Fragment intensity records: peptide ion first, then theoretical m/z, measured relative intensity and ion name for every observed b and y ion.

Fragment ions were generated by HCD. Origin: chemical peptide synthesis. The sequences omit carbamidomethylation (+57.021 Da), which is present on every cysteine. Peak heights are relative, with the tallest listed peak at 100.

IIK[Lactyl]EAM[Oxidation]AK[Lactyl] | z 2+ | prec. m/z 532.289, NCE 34
219.134 98 y1
227.175 100 b2
290.171 80 y2
319.147 5 y5^2
387.707 28 b6^2
419.205 66 y6^2
423.225 50 b7^2
475.747 69 y7^2
508.244 7 y4
637.286 17 y5
774.407 45 b6
837.402 71 y6
845.444 34 b7
950.486 25 y7

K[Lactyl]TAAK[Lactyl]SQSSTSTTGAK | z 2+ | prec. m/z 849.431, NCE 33
218.150 6 y2
275.171 11 y3
302.171 26 b2
373.208 52 b3
376.219 8 y4
444.245 22 b4
477.267 13 y5
564.299 18 y6
644.361 11 b5
665.346 9 y7
752.378 15 y8
839.411 31 y9
946.484 7 b8
967.469 20 y10
1054.501 100 y11
1254.617 50 y12
1325.654 28 y13
1396.691 25 y14
1497.739 12 y15

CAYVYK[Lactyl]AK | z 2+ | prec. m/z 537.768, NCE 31
147.113 18 y1
218.150 24 y2
232.075 1 b2
340.703 1 y5^2
418.266 45 y3
422.234 4 y6^2
581.329 100 y4
680.398 65 y5
843.461 99 y6
857.386 1 b6
914.498 24 y7
928.423 1 b7

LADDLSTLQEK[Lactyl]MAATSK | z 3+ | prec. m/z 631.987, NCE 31
147.113 56 y1
185.128 80 b2
234.145 57 y2
239.137 1 y5^2
300.155 20 b3
335.193 67 y3
404.715 3 y7^2
406.230 61 y4
415.182 47 b4
469.237 9 y8^2
477.267 65 y5
528.266 28 b5
589.808 6 y10^2
608.307 100 y6
615.298 19 b6
640.332 5 y11^2
643.827 3 b11^2
683.848 4 y12^2
716.346 20 b7
740.390 7 y13^2
808.423 52 y7
829.430 10 b8
855.417 4 y15^2
874.425 1 b16^2
937.466 52 y8
957.489 3 b9
1065.525 46 y9
1086.531 22 b10
1178.609 6 y10
1279.656 3 y11
1286.647 5 b11
1366.688 4 y12

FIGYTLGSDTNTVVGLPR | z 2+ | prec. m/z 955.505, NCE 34
175.119 19 y1
261.160 11 b2
272.172 11 y2
318.181 12 b3
385.256 2 y3
442.277 12 y4
541.346 7 y5
582.292 2 b5
640.414 3 y6
741.462 3 y7
855.505 3 y8
956.552 100 y9
1071.579 6 y10
1158.611 12 y11
1215.633 41 y12
1328.717 20 y13
1429.765 18 y14
1649.849 8 y16

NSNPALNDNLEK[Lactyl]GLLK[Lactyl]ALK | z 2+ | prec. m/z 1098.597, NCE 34
147.113 54 y1
202.082 100 b2
260.197 17 y2
316.125 39 b3
331.234 57 y3
413.178 18 b4
484.215 22 b5
531.350 94 y4
644.434 64 y5
757.518 22 y6
814.540 71 y7
1014.656 59 y8
1143.698 67 y9
1256.782 31 y10
1370.825 16 y11
1599.895 51 y13
1712.979 24 y14
1784.016 91 y15

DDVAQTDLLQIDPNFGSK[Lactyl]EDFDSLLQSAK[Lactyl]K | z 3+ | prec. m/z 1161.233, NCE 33
147.113 19 y1
231.061 19 b2
330.130 58 b3
347.229 60 y2
401.167 33 b4
418.266 43 y3
505.298 100 y4
529.225 19 b5
630.273 17 b6
633.357 49 y5
745.300 23 b7
746.441 68 y6
858.384 35 b8
859.525 13 y7
946.557 46 y8
971.468 27 b9
972.483 22 y16^2
1061.584 40 y9
1078.031 25 y18^2
1099.527 13 b10
1208.652 27 y10
1212.611 13 b11
1323.679 52 y11
1452.722 37 y12
1652.838 8 y13
1739.870 8 y14
1796.891 21 y15

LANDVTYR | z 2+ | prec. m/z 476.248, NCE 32
175.119 30 y1
185.128 38 b2
299.171 5 b3
338.182 11 y2
384.188 1 y6^2
414.198 4 b4
419.706 1 y7^2
439.230 28 y3
538.298 31 y4
614.314 3 b6
653.325 23 y5
767.368 100 y6
838.405 60 y7